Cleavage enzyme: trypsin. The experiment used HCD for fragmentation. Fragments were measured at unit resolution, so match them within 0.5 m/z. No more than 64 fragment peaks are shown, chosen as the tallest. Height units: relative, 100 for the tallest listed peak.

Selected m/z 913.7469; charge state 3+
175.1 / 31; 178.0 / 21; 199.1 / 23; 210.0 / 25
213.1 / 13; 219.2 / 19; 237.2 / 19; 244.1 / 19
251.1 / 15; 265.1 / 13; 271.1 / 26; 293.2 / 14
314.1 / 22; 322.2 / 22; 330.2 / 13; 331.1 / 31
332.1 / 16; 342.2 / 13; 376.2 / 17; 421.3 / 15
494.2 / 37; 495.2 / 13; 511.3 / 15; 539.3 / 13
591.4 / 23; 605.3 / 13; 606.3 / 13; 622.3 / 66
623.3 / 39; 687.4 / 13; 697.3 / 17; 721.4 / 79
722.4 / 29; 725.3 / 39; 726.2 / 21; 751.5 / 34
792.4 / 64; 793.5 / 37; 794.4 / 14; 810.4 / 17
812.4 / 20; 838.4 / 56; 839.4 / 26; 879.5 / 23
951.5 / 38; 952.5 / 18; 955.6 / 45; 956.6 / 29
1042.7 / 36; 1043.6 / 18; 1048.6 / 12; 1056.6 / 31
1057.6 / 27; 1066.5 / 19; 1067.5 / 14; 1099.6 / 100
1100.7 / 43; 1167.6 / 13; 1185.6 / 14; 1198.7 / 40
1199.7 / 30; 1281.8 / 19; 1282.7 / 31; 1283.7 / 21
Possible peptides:
- AAQAQGQSC(+57.02)EYSLM(+15.99)VGYQC(+57.02)GLVFR [secure]
Modified residues: carbamidomethylation on C9, oxidation on M14 and carbamidomethylation on C19 | Theoretical neutral mass: 2738.2251 Da | Precursor mass error: -2.3 ppm | Share of listed intensity explained: 26% | Bonds covered: 12 of 23 | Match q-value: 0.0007 | Order not shown by the fragments: A1-Q3, Q5-S12, L13-M14, G20-L21
Interpreted peaks:
m/z 1099.6: y9+
m/z 1100.7: y9+ 13C
m/z 1198.7: y10+
m/z 1042.7: y8+
m/z 751.5: y6+
m/z 175.1: y1+
m/z 271.1: b3+
m/z 879.5: y7+
m/z 591.4: y5+
m/z 322.2: y2+
m/z 1281.8: b12+
m/z 1043.6: y8+ 13C
m/z 421.3: y3+
m/z 342.2: b4+